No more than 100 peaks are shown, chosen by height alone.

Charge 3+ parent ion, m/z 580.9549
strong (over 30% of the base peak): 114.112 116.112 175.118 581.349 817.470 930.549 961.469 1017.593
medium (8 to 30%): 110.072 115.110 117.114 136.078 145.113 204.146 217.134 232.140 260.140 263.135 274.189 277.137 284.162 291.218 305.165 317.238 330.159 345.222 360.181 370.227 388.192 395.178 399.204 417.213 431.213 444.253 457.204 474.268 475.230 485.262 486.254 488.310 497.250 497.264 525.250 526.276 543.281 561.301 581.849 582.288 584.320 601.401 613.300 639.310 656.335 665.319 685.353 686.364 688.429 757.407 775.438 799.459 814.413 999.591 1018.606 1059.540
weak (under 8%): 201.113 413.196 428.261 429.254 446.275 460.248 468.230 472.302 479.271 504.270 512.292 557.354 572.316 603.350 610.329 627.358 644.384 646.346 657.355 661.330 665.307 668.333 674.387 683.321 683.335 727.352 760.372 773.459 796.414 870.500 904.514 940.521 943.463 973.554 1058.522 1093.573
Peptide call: [iTRAQ4plex]-DQHGTPFETVYFR
Probability: 0.99
Calculated monoisotopic mass: 1739.8389 Da
Bond coverage: 9 of 12
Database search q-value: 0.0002
Neutral mass: 1739.843 Da
Marked peaks: 175.118 -> y(1) +R; 584.320 -> y(4) +VYF; 685.353 -> y(5) +T; 814.413 -> y(6) +E; 961.469 -> y(7) +F; 1058.522 -> y(8) +P; 260.140 -> b(1) +[iTRAQ4plex]-D; 388.192 -> b(2) +Q; 525.250 -> b(3) +H; 263.135 -> b(3) 2+; 683.321 -> b(5) +GT; 305.165 -> y(2)-NH3; 468.230 -> y(3)-NH3; 668.333 -> y(5)-NH3; 796.414 -> y(6)-H2O; 943.463 -> y(7)-H2O; 665.307 -> b(5)-H2O; 232.140 -> a(1); 497.264 -> a(3); 110.072 -> immonium H; 136.078 -> immonium Y; 114.112 -> reporter ion; 115.110 -> reporter ion; 116.112 -> reporter ion; 117.114 -> reporter ion
Likely also present: [iTRAQ4plex]-SIESITLVR/2 at m/z 581.35, with 345.222 -> b(2); 474.268 -> b(3); 561.301 -> b(4); 601.401 -> y(5); 688.429 -> y(6); 817.470 -> y(7)

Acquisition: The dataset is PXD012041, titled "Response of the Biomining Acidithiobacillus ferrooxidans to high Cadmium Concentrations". The specimen is from Acidithiobacillus ferrooxidans ATCC 53993. The study asks how the biomining acidophile Acidithiobacillus ferrooxidans ATCC 53993 copes with high cadmium concentrations. Cells grown without cadmium, cells adapted to 100 mM CdSO4 and cells given a 60 min shock in 75 mM CdSO4 were compared by iTRAQ 4-plex quantitative proteomics. The three labelled samples were pooled into one mix, which was injected three times as technical replicates. Experimental condition: strain: ATCC 53993; material: cells; itraq mix: control (114), adapted to 100 mM CdSO4 (115), 60 min shock in 75 mM CdSO4 (116). The digesting enzyme was trypsin. The instrument used was TripleTOF 5600.